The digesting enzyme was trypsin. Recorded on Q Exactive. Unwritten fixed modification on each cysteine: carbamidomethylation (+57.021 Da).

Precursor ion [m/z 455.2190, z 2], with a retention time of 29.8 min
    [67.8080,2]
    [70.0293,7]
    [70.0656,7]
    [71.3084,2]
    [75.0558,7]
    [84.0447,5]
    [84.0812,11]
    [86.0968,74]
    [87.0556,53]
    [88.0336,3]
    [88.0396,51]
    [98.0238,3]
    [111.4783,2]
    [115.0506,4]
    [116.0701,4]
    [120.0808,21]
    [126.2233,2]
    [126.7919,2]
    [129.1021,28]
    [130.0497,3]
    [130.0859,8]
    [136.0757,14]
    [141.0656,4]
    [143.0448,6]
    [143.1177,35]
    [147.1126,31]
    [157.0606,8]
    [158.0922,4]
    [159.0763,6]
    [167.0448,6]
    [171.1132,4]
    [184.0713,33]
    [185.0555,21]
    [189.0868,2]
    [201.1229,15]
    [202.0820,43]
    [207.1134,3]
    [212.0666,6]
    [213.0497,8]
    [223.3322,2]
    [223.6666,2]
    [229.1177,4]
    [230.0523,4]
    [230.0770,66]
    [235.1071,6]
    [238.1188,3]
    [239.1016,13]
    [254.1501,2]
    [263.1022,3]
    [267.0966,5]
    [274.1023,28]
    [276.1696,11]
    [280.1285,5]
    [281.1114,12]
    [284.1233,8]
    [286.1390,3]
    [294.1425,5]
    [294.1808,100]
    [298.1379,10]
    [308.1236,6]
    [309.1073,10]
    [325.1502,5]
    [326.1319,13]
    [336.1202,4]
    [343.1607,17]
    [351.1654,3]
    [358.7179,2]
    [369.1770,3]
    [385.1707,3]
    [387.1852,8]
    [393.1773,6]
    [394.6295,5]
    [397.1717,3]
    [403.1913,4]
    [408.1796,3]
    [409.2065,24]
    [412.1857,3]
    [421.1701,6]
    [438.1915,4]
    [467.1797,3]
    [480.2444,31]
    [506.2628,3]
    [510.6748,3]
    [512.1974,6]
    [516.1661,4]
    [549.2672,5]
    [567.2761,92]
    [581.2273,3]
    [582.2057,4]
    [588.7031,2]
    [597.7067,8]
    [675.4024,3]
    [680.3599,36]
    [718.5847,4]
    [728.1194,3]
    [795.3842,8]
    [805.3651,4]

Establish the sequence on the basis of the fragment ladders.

Precursor record: m/z 455.2190 | charge 2+ | neutral mass 908.423 Da.

y ions: C-terminus first, starting mass water plus a proton (19.018):
y1 147.1126: +128.0948 = K
y2 294.1808: +147.0682 = F
y3 409.2065: +115.0257 = D
y4 480.2444: +71.0379 = A
y5 567.2761: +87.0317 = S
y6 680.3599: +113.0838 = L/I
y7 795.3842: +115.0243 = D
The last y ion falls 114.05 short of MH+, which corresponds to N

We read the b series from the N-terminus, starting from a proton (1.007):
b2 230.0770: +229.0697 = perhaps D + N (order unknown)
b3 343.1607: +113.0837 = L/I

matched_peptide = NDLSADFK; calculated_mass = 908.424 Da. The ladders do not distinguish L from I.

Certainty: very high
What each peak is:
147.1126,y_1 +K
294.1808,y_2 +F
409.2065,y_3 +D
480.2444,y_4 +A
567.2761,y_5 +S
680.3599,y_6 +L
795.3842,y_7 +D
230.0770,b_2 +ND
343.1607,b_3 +L
129.1021,y_1-H2O
130.0859,y_1-NH3
276.1696,y_2-H2O
549.2672,y_5-H2O
212.0666,b_2-H2O
213.0497,b_2-NH3
325.1502,b_3-H2O
326.1319,b_3-NH3
412.1857,b_4-H2O
87.0556,a_1
202.0820,a_2
141.0656,int. SA-H2O
159.0763,int. SA
201.1229,int. LS
229.1177,int. DL
235.1071,int. DF-CO
263.1022,int. DF
274.1023,int. SAD
387.1852,int. DLSA
421.1701,int. SADF
84.0812,imm. K-NH3
86.0968,imm. L/I
88.0396,imm. D
120.0808,imm. F